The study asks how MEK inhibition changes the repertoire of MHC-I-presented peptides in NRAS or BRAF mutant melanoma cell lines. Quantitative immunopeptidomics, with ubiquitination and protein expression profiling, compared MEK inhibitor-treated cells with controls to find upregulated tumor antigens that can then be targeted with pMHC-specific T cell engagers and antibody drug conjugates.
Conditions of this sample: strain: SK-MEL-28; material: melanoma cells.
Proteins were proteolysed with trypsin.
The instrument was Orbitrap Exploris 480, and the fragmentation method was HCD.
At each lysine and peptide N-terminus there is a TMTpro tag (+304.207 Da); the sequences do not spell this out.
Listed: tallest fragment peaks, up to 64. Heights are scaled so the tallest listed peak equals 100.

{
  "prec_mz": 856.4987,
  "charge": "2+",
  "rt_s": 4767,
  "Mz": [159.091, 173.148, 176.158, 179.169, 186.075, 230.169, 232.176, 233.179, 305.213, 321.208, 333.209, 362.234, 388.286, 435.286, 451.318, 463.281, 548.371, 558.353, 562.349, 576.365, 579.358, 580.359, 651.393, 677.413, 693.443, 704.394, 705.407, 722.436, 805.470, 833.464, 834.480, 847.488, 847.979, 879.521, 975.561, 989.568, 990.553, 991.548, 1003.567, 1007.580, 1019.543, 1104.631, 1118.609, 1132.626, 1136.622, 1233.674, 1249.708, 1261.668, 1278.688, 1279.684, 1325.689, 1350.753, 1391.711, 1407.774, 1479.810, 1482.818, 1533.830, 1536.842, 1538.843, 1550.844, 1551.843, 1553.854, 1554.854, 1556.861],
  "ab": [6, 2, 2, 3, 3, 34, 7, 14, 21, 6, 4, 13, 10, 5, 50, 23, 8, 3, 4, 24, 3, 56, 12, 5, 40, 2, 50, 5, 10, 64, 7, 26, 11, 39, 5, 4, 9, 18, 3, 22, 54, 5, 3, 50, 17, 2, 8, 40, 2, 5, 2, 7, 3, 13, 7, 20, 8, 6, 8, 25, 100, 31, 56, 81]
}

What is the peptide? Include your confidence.
GTLEQWIEK (99%)

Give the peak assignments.
159.091: Imm-W | 305.213: cleaved tag | 362.234: b1 | 435.286: a2 | 451.318: y1 | 463.281: b2 | 548.371: a3 | 558.353: b3-H2O | 562.349: y2-H2O | 576.365: b3 | 580.359: y2 | 677.413: a4 | 693.443: y3 | 705.407: b4 | 805.470: a5 | 833.464: b5 | 847.488: prec-H2O^2 | 847.979: prec-NH3^2 | 879.521: y4 | 989.568: y5-H2O | 990.553: y5-NH3 | 991.548: a6 | 1007.580: y5 | 1019.543: b6 | 1104.631: a7 | 1118.609: y6-H2O | 1132.626: b7 | 1136.622: y6 | 1233.674: a8 | 1249.708: y7 | 1261.668: b8 | 1350.753: y8